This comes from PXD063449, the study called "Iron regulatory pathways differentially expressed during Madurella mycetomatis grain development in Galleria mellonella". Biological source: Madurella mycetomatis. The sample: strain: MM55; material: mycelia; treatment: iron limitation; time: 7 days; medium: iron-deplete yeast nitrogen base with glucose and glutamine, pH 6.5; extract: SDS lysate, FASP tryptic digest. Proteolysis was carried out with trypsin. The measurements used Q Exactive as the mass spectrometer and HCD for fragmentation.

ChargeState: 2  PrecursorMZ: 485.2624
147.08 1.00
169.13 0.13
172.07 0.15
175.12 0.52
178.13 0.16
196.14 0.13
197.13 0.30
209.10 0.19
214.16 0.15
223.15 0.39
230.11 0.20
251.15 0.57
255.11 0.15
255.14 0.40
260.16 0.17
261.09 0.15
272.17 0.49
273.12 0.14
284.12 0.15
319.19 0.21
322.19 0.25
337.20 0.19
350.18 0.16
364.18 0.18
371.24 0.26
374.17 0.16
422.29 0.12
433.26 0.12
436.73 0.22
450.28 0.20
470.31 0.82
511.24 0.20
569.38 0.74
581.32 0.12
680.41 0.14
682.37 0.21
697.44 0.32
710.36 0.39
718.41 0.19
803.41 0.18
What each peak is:
y1: 147.08
y2: 260.16
b3: 337.20
b4: 450.28
b5: 581.32
b6: 710.36
b3-H2O: 319.19
b4-NH3: 433.26
a4: 422.29
a6: 682.37
int(AHL): 322.19
int(LME): 374.17
int(HLME): 511.24
Proposed peptide: KAHLMEIQ - firm
Mods: none
Chemical formula: C42H72N12O12S
Monoisotopic mass: 968.5113 Da
Share of listed intensity explained: 31%
Bonds covered: 5 of 7
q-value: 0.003
Observed mass: 968.510 Da